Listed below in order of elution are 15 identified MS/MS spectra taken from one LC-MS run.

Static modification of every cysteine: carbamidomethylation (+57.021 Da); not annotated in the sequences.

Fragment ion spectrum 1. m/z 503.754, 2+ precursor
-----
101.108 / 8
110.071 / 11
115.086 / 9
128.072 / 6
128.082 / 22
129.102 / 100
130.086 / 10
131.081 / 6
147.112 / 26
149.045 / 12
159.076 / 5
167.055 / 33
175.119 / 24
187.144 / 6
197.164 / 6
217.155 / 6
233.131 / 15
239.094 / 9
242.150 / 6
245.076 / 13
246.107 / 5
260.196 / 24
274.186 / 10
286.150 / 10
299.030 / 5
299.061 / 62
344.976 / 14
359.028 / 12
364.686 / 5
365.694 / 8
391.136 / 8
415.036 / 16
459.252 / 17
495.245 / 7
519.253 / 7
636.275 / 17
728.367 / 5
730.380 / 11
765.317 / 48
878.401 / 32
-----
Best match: KLETACER 99%
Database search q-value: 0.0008
Measured neutral mass: 1005.493 Da
Residues the ladder does not order: T4-E7
Fragment annotation:
765.317 → y6
878.401 → y7
175.119 → y1
636.275 → y5
286.150 → y2-H2O
101.108 → a1
495.245 → precursor-NH3^2

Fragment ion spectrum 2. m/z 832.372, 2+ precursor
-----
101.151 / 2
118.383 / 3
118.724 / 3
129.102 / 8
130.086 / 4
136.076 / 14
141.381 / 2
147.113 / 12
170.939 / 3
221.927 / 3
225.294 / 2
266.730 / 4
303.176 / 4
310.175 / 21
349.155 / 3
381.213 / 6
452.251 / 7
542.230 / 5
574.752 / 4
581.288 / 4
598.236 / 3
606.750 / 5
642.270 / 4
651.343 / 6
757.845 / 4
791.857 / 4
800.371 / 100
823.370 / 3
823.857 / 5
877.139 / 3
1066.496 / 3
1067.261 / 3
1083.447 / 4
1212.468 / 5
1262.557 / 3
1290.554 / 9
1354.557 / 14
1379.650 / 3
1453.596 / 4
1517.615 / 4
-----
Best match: RYTSNGM(+15.99)QEEAAYK 90%
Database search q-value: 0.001
Measured neutral mass: 1662.729 Da
Residues the ladder does not order: R1-E9
Fragment annotation:
800.371 → precursor-CH4SO^2
310.175 → y2
1354.557 → b12
136.076 → immonium Y
147.113 → y1
129.102 → y1-H2O
452.251 → y4
381.213 → y3
823.857 → precursor-NH3^2
606.750 → b10^2
542.230 → b9^2
642.270 → b11^2
130.086 → y1-NH3
1517.615 → b13
581.288 → y5
1083.447 → b9
823.370 → precursor-H2O^2
598.236 → b10-NH3^2

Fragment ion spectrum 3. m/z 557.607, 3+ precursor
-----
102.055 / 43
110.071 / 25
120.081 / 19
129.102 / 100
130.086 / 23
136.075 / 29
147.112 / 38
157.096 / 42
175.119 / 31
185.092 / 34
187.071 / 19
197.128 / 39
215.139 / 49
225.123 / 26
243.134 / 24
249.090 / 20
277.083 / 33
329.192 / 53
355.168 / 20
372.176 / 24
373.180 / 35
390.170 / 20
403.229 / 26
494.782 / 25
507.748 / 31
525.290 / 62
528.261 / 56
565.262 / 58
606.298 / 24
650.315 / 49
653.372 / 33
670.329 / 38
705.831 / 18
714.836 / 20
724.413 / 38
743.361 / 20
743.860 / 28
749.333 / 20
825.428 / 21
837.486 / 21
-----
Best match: ELEGLDAASEKEHSR 90%
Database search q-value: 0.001
Measured neutral mass: 1669.799 Da
Residues the ladder does not order: E1-L2, G4-L5, A7-S14
Fragment annotation:
565.262 → y10^2
215.139 → a2
650.315 → y12^2
102.055 → a1
507.748 → y9^2
175.119 → y1
225.123 → b2-H2O
110.071 → immonium H
243.134 → b2
372.176 → b3
714.836 → y13^2
705.831 → y13-H2O^2

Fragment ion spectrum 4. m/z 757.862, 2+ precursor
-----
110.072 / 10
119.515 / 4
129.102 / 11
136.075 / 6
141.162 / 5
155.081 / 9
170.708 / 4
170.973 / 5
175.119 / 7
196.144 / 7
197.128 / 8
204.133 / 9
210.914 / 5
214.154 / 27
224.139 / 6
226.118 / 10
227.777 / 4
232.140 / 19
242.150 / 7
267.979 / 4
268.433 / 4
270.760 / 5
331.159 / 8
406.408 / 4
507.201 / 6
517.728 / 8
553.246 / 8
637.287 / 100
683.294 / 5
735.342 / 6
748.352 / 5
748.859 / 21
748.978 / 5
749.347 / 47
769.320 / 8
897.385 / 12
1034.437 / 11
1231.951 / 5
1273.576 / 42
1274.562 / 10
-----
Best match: QIPAAHQYVCDGR 99%
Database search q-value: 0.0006
Measured neutral mass: 1513.709 Da
Residues the ladder does not order: Q1-I2, P3-A4, Y8-V9, C10-D11
Fragment annotation:
637.287 → y11^2
749.347 → precursor-NH3^2
1273.576 → y11
214.154 → a2
748.859 → precursor-H2O^2
232.140 → y2
897.385 → y7
1034.437 → y8
110.072 → immonium H
553.246 → y9^2
517.728 → y8^2
769.320 → y6
242.150 → b2
175.119 → y1
507.201 → y4
224.139 → b2-H2O
136.075 → immonium Y

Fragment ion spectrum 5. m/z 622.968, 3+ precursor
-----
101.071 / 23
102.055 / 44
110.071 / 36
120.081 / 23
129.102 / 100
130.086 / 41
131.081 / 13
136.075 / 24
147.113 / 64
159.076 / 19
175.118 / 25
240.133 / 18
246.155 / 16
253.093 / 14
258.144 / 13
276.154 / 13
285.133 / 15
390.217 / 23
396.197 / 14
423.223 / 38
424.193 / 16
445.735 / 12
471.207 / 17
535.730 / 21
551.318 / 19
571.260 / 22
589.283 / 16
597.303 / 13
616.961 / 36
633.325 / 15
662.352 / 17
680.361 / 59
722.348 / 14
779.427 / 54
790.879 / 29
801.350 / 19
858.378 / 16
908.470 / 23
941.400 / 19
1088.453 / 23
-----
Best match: TGQHFTEGTEVEKFEK 99%
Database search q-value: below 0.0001
Measured neutral mass: 1865.882 Da
Residues the ladder does not order: T1-G2, T6-E7
Fragment annotation:
129.102 → y1-H2O
147.113 → y1
680.361 → y5
779.427 → y6
102.055 → immonium E
130.086 → y1-NH3
423.223 → y3
110.071 → immonium H
616.961 → precursor-H2O^3
790.879 → y13^2
908.470 → y7
390.217 → y6^2
101.071 → immonium Q
120.081 → immonium F
1088.453 → b10
571.260 → b5
535.730 → b10-H2O^2
801.350 → b7
941.400 → b9-H2O
551.318 → y4
159.076 → b2
662.352 → y5-H2O
471.207 → b9-H2O^2
858.378 → b8
589.283 → y10-H2O^2
424.193 → b4
285.133 → internal-HF
722.348 → y12^2
396.197 → a4
258.144 → y2-H2O
131.081 → a2
276.154 → y2
445.735 → y7-H2O^2

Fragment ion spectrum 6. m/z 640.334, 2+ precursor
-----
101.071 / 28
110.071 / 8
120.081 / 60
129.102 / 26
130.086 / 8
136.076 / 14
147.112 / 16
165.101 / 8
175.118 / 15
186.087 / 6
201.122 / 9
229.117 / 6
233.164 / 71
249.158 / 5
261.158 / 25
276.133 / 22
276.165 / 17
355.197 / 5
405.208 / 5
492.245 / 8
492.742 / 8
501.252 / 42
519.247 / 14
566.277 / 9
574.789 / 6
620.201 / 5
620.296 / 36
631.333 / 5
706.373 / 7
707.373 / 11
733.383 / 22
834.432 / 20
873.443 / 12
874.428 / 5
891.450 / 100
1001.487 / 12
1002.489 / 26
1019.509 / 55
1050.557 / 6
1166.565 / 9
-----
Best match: IFQGTLTNETR 99%
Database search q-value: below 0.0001
Measured neutral mass: 1278.653 Da
Residues the ladder does not order: none
Fragment annotation:
891.450 → y8
233.164 → a2
120.081 → immonium F
1019.509 → y9
501.252 → y9-H2O^2
620.296 → y5
101.071 → immonium Q
1002.489 → y9-NH3
261.158 → b2
276.133 → internal-FQ
733.383 → y6
834.432 → y7
276.165 → y2
175.118 → y1
519.247 → y4
873.443 → y8-H2O
1001.487 → y9-H2O
1166.565 → y10
186.087 → internal-QG
574.789 → y10-H2O^2
405.208 → y3
874.428 → y8-NH3
631.333 → precursor-H2O^2

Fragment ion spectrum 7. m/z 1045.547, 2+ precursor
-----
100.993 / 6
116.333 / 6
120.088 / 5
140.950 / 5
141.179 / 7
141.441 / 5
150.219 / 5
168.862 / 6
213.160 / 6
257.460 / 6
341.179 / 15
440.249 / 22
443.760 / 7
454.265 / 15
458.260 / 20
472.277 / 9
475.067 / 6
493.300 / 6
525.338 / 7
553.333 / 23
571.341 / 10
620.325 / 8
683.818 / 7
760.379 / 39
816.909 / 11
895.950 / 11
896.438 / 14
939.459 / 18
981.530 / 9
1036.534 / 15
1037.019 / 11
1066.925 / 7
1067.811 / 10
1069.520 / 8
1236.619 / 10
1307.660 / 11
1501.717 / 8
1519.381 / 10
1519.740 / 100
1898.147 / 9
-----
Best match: LVSGTIPDAGTIHAHGSETVK 90%
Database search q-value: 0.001
Measured neutral mass: 2089.079 Da
Residues the ladder does not order: L1-V2, G4-T5, P7-D8, G10-H15, G16-K21
Fragment annotation:
1519.740 → y15
760.379 → y15^2
553.333 → b6-H2O
440.249 → b5-H2O
458.260 → b5
939.459 → y19^2
1036.534 → precursor-H2O^2
1037.019 → precursor-NH3^2
1307.660 → y13
895.950 → y18^2
816.909 → y16^2
571.341 → b6
1236.619 → y12
1501.717 → y15-H2O
620.325 → y6
213.160 → b2

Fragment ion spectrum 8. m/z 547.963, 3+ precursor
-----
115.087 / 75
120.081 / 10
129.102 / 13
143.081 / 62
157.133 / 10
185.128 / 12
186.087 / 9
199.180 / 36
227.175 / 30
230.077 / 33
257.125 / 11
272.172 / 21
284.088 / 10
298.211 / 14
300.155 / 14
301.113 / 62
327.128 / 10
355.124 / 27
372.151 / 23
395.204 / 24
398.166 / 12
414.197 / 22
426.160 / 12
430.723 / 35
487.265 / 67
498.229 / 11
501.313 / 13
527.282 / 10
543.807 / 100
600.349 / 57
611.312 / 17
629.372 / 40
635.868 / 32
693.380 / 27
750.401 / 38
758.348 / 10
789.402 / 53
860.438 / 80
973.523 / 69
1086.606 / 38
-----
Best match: AANDAIILACGATKPR 99%
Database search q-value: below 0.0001
Measured neutral mass: 1640.867 Da
Residues the ladder does not order: G11-A12, T13-K14, P15-R16
Fragment annotation:
543.807 → y10^2
860.438 → y8
115.087 → a2
973.523 → y9
487.265 → y9^2
143.081 → b2
301.113 → internal-AND
600.349 → y11^2
789.402 → y7
629.372 → y6
750.401 → y14^2
1086.606 → y10
199.180 → internal-II-CO
430.723 → y8^2
230.077 → internal-ND
635.868 → y12^2
227.175 → internal-II
355.124 → b4-NH3
693.380 → y13^2
395.204 → y7^2
372.151 → b4
414.197 → internal-NDAI
272.172 → y2
298.211 → internal-AII
300.155 → internal-DAI
501.313 → y4
426.160 → b5-NH3
185.128 → internal-AI
257.125 → b3
157.133 → internal-AI-CO
186.087 → internal-AN

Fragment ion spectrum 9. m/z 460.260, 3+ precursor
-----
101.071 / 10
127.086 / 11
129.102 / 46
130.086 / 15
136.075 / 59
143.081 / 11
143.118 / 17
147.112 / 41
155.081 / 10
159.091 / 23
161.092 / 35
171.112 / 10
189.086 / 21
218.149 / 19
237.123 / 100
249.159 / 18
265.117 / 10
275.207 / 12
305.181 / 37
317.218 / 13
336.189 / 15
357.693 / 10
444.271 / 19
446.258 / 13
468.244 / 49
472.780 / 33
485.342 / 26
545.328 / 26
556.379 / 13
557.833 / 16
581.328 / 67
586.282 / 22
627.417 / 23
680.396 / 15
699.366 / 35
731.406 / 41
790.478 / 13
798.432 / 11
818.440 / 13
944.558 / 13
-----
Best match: TYGLGPYAAPIKK 90%
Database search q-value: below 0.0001
Measured neutral mass: 1377.758 Da
Residues the ladder does not order: T1-Y2, G3-L4, P10-I11
Fragment annotation:
237.123 → a2
136.075 → immonium Y
129.102 → y1-H2O
147.112 → y1
472.780 → y9^2
485.342 → y4
627.417 → y6
444.271 → y8^2
557.833 → y11^2
130.086 → y1-NH3
556.379 → y5
944.558 → y9
790.478 → y7
275.207 → y2
265.117 → b2
Another precursor seems to contribute: TSWVEGLK/2 at m/z 460.25, with b2 189.086, y3 317.218, y4 446.258, y5 545.328, y6 731.406, y7 818.440

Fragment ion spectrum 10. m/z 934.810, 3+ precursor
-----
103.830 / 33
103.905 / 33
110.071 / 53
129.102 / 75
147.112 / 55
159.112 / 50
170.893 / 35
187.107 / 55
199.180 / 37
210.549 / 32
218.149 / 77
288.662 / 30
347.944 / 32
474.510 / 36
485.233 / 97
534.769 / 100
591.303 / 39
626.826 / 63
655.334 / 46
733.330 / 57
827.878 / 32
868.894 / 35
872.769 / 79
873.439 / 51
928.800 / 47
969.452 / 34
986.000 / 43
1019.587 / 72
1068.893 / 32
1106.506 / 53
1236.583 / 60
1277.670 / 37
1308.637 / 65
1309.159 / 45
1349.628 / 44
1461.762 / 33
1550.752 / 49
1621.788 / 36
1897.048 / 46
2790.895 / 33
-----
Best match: SVSTDKDVHVIAGSEEEGGKADLFIAK 99%
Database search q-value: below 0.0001
Measured neutral mass: 2801.408 Da
Residues the ladder does not order: S1-V2, S3-D7, S14-E15, G18-D22, L23-F24
Fragment annotation:
534.769 → b10^2
485.233 → b9^2
872.769 → y25^3
218.149 → y2
129.102 → y1-H2O
1019.587 → y10
1308.637 → y25^2
626.826 → b12^2
1236.583 → b24^2
733.330 → b7
187.107 → b2
147.112 → y1
110.071 → immonium H
1106.506 → b22^2
159.112 → a2
1550.752 → y15
928.800 → precursor-H2O^3
655.334 → b13^2
986.000 → y19^2
591.303 → b11^2
1277.670 → y12
1621.788 → y16
969.452 → b9
827.878 → b16^2

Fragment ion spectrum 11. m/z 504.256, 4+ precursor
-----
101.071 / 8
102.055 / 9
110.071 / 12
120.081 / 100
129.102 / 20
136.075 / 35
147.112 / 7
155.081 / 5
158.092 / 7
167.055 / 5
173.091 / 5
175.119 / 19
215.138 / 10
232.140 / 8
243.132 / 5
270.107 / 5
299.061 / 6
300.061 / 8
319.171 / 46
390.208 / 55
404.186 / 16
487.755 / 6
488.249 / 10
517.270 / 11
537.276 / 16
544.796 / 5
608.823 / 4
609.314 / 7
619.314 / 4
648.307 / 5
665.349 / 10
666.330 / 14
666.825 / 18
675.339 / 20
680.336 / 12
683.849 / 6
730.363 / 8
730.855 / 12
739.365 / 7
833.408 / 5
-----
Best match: QEGLKLDAHLEDQFASGR 90%
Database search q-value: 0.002
Measured neutral mass: 2012.995 Da
Residues the ladder does not order: Q1-D12
Fragment annotation:
120.081 → immonium F
390.208 → y4
319.171 → y3
675.339 → b12^2
175.119 → y1
666.825 → b12-NH3^2
537.276 → y5
666.330 → b12-H2O^2
730.855 → b13-NH3^2
110.071 → immonium H
215.138 → internal-LE-CO
488.249 → b9-NH3^2
102.055 → immonium E
101.071 → a1
730.363 → b13-H2O^2
232.140 → y2
739.365 → b13^2
609.314 → b11-NH3^2
158.092 → y1-NH3
487.755 → b9-H2O^2
648.307 → y6-NH3
243.132 → internal-LE
608.823 → b11-H2O^2
Another precursor seems to contribute: GPLHVDVDYLNDR/3 at m/z 504.92, with b2 155.081, y3 404.186, y4 517.270, b6 619.314, y5 680.336, b8 833.408

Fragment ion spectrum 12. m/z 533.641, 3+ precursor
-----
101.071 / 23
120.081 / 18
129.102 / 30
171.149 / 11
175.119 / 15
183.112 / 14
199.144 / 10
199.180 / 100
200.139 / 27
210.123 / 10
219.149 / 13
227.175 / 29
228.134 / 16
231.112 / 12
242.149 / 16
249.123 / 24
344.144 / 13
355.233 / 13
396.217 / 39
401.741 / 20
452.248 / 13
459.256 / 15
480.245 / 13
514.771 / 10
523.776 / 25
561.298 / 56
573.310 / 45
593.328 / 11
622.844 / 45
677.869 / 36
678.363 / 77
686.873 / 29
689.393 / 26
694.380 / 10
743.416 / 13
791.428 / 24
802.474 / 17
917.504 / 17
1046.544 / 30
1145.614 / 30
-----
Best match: LLQVVEDLKGETVR 99%
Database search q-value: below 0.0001
Measured neutral mass: 1597.901 Da
Residues the ladder does not order: G10-V13
Fragment annotation:
199.180 → a2
678.363 → y12-NH3^2
561.298 → y5
573.310 → y10^2
622.844 → y11^2
677.869 → y12-H2O^2
1145.614 → y10
1046.544 → y9
227.175 → b2
686.873 → y12^2
200.139 → internal-QV-CO
689.393 → y6
523.776 → y9^2
101.071 → immonium Q
401.741 → y7^2
802.474 → y7
917.504 → y8
228.134 → internal-QV
242.149 → internal-LQ
175.119 → y1
459.256 → y8^2
344.144 → internal-VED
355.233 → b3
743.416 → y13^2
171.149 → internal-VV-CO
514.771 → y9-H2O^2
199.144 → internal-VV

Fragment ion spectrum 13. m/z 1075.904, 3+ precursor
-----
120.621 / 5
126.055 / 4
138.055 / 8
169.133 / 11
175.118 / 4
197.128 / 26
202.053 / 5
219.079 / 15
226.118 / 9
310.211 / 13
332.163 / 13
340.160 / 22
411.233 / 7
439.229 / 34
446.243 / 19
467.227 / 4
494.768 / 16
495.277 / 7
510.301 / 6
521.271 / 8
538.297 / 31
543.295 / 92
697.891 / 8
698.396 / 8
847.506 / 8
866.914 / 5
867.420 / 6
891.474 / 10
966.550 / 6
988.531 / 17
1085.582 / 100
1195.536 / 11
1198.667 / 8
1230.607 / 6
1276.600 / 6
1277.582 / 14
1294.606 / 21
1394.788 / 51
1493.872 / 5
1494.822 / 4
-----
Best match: AM(+15.99)LYGNTSQNVVPQNVVPVLPPPPGQHSLR 90%
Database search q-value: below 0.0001
Measured neutral mass: 3224.690 Da
Residues the ladder does not order: A1-M2, Y4-V11, P13-V17, P18-V19, P23-L29
Fragment annotation:
1085.582 → y10
543.295 → y10^2
1394.788 → y13
439.229 → internal-VPQN
538.297 → internal-PQNVV
197.128 → internal-VP
340.160 → internal-PQN
1294.606 → b12
446.243 → y8^2
988.531 → y9
494.768 → y9^2
219.079 → b2
1277.582 → b12-NH3
332.163 → b3
310.211 → internal-PVL
1195.536 → b11
169.133 → internal-VP-CO
891.474 → y8
226.118 → internal-PQ
698.396 → y13^2+i
697.891 → y13^2
1198.667 → y11
966.550 → y18^2
1230.607 → b12-CH4SO
1276.600 → b12-H2O
175.118 → y1

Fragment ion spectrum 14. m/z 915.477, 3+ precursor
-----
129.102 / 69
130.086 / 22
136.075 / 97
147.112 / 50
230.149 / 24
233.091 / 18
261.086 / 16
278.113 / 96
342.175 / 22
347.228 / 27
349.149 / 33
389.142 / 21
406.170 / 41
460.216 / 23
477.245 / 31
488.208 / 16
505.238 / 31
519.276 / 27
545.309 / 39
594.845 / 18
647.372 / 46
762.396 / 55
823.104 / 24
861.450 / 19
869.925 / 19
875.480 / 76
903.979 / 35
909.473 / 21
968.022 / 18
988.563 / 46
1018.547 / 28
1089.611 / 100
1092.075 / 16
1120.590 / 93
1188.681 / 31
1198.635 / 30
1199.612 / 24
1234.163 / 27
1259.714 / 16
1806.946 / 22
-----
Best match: YNAGVGFTKPDFSTAVTLIDKGDTVK 99%
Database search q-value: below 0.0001
Measured neutral mass: 2743.409 Da
Residues the ladder does not order: Y1-N2, P10-T14, G22-D23, T24-V25
Fragment annotation:
1089.611 → y10
136.075 → immonium Y
278.113 → b2
1120.590 → y21^2
875.480 → y8
129.102 → y1-H2O
762.396 → y7
147.112 → y1
988.563 → y9
647.372 → y6
406.170 → b4
545.309 → y10^2
903.979 → y17^2
349.149 → b3
505.238 → b5
1188.681 → y11
477.245 → a5
1198.635 → y23^2
1018.547 → y19^2
519.276 → y5
1234.163 → y24^2
347.228 → y3
230.149 → internal-TK
823.104 → y24^3
1806.946 → y17
342.175 → internal-NAGV
130.086 → y1-NH3
909.473 → precursor-H2O^3
389.142 → b4-NH3
869.925 → b17-H2O^2
968.022 → y18^2
594.845 → y11^2
1092.075 → y20^2
261.086 → b2-NH3
488.208 → b5-NH3
1259.714 → y12

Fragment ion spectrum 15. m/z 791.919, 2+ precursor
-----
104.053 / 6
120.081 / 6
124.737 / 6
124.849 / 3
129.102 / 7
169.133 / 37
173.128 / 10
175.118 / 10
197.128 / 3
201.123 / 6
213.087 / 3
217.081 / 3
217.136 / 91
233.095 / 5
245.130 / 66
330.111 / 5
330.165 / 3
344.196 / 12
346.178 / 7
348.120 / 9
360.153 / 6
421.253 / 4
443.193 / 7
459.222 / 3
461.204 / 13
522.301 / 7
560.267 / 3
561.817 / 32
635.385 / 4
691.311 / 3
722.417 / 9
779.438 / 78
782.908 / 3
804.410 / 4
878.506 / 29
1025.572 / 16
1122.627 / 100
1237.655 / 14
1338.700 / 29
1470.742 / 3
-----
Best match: IMTDPFVGSLTFVR 99%
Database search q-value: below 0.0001
Measured neutral mass: 1581.823 Da
Residues the ladder does not order: I1-M2, F12-V13
Fragment annotation:
1122.627 → y10
217.136 → a2
779.438 → y7
245.130 → b2
561.817 → y10^2
878.506 → y8
1338.700 → y12
1025.572 → y9
1237.655 → y11
461.204 → b4
344.196 → internal-PFV
173.128 → internal-SL-CO
175.118 → y1
348.120 → internal-MTD
722.417 → y6
346.178 → b3
443.193 → b4-H2O
522.301 → y4
201.123 → internal-SL
360.153 → internal-DPF
104.053 → immonium M
120.081 → immonium F
330.111 → internal-MTD-H2O
233.095 → internal-MT
421.253 → y3
635.385 → y5
782.908 → precursor-H2O^2
217.081 → internal-TD
213.087 → internal-DP
459.222 → internal-DPFV

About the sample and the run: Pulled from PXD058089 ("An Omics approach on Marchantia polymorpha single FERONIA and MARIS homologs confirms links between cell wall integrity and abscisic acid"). This one is from Marchantia polymorpha. Recorded for this sample: run type: fraction series; material: thallus with rhizoids; pooled conditions: Tak-1, Tak-2, Mpfer-1, Mpmri-1; extract: strong cation exchange fractionation; fraction: SCX fraction 8. enzyme=trypsin. MS/MS on Q Exactive Plus, fragmentation by HCD.